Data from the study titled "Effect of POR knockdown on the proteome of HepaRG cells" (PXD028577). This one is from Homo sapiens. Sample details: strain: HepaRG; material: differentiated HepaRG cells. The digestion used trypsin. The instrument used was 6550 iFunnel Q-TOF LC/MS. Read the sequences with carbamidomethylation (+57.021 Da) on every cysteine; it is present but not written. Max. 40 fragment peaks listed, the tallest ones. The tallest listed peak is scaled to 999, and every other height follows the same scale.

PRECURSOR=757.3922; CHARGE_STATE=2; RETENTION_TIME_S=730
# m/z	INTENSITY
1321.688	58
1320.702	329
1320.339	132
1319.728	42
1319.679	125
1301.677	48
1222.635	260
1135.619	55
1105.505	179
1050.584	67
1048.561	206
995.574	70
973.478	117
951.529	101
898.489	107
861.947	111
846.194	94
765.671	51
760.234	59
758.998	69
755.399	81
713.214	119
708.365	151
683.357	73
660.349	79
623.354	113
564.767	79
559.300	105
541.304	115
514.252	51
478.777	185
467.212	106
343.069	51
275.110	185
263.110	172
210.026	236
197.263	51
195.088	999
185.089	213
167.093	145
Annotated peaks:
  541.304 y5
  755.399 y7 +VD
  951.529 y9 +PV
  1048.561 y10 +P
  1135.619 y11 +S
  1222.635 y12 +S
  1319.679 y13 +P
  660.349 y13 2+
  195.088 b2 +GH
  973.478 b10
  559.300 y11-H2O 2+
  1301.677 y13-H2O
  167.093 a2
  185.089 int. PS
Proposed peptide: GHPSSPPVVDTVHGK - high
Elemental formula: C66H104N20O21
Calculated mass: 1512.7685 Da
Share of listed intensity explained: 47%
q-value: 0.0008
Protein: Liver carboxylesterase 1 (CES1, P23141)
Location: 18-32
Protein's organism: Homo sapiens
Precursor neutral mass: 1512.770 Da
Peptide ends: one end was not made by the enzyme
Residues the ladder does not order: G1-H2, P7-V8, V9-D10, T11-K15